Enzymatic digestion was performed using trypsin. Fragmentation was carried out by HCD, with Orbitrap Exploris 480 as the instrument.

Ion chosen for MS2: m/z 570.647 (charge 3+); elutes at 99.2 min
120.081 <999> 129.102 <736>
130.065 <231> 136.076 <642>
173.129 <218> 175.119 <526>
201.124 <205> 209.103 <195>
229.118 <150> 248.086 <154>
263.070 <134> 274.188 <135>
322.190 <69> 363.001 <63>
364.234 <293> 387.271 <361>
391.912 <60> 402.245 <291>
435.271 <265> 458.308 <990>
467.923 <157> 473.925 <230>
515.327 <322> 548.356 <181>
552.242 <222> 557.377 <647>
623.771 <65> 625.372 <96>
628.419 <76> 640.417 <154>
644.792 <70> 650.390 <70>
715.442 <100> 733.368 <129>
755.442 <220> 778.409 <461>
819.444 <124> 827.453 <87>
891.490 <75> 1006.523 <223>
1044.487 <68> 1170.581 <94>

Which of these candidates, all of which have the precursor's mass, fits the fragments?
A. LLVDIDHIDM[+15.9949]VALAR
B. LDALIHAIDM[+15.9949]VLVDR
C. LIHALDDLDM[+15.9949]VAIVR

Result: C, LIHALDDLDM[+15.9949]VAIVR.

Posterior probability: 99%
Peak labels:
mz,ion
458.31,y4
557.38,y5
175.12,y1
778.41,b7
387.27,y3
364.23,b3
435.27,b4
1006.52,b9
755.44,y7-CH4SO
201.12,int(LD-CO)
209.10,int(HA)
548.36,b5
640.42,y6-CH4SO
229.12,int(LD)
274.19,y2
263.07,int(DM[+15.9949])
819.44,y7
891.49,b8